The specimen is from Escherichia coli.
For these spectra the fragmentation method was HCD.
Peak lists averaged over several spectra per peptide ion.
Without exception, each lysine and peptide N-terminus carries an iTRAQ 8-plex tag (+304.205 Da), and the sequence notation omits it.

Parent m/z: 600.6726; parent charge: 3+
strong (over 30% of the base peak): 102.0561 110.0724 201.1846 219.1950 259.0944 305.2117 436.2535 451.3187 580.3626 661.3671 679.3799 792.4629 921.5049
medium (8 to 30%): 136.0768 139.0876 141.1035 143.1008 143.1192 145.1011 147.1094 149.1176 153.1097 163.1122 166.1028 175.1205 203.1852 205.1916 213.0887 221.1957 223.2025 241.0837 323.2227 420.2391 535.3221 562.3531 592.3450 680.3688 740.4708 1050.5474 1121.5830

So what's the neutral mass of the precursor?
(m/z − 1.00728) × 3 = 1798.996 Da.

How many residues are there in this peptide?
Number of residues: 11.

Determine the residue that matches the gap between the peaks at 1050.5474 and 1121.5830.
The observed gap, 71.0356, agrees with the residue mass of alanine (A), 71.0371.

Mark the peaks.
102.0561 is imm(E); 305.2117 is intact tag; 436.2535 is b1; 451.3187 is y1; 535.3221 is b2; 562.3531 is y2-H2O; 580.3626 is y2; 592.3450 is b3; 661.3671 is b4-H2O; 679.3799 is b4; 792.4629 is b5; 921.5049 is b6; 1050.5474 is b7; 1121.5830 is b8

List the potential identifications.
{"MVGSIEEAVEK": "99%"}